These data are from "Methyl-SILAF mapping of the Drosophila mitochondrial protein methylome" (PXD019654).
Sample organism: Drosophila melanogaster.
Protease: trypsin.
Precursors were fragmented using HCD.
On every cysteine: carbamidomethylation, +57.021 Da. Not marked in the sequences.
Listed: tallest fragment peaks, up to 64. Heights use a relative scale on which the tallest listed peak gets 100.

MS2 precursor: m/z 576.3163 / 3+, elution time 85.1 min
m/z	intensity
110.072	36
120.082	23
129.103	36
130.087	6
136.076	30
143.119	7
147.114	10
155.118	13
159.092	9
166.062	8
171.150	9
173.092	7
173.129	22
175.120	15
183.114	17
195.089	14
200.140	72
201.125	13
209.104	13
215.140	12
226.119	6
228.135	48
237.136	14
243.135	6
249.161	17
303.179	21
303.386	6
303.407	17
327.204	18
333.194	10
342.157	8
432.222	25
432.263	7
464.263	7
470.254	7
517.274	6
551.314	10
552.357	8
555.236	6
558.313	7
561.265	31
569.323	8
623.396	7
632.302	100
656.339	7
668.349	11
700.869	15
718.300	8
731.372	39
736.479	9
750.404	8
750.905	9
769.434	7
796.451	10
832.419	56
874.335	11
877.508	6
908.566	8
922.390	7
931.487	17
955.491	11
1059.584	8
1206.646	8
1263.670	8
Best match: NLVHGFKVTVAEEGAR (0.99)
Chemical formula: C76H123N23O23; Share of listed intensity explained: 68%; Bonds covered: 13 of 15; Order taken from the database: N1-L2, G14-A15
Peak assignments: 175.120: y1, 303.179: y3, 432.222: y4, 561.265: y5, 632.302: y6, 731.372: y7, 832.419: y8, 931.487: y9, 1059.584: y10, 1206.646: y11, 1263.670: y12, 700.869: y13++, 750.404: y14++, 228.135: b2, 327.204: b3, 464.263: b4, 668.349: b6, 796.451: b7, 877.508: b8-H2O, 200.140: a2, 173.129: int. VT-CO, 183.114: int. VT-H2O, 195.089: int. HG, 201.125: int. VT, 237.136: int. VH, 333.194: int. GFK, 342.157: int. HGF, 432.263: int. GFKV, 470.254: int. HGFK, 110.072: H immonium, 120.082: F immonium, 750.905: y14++ M+1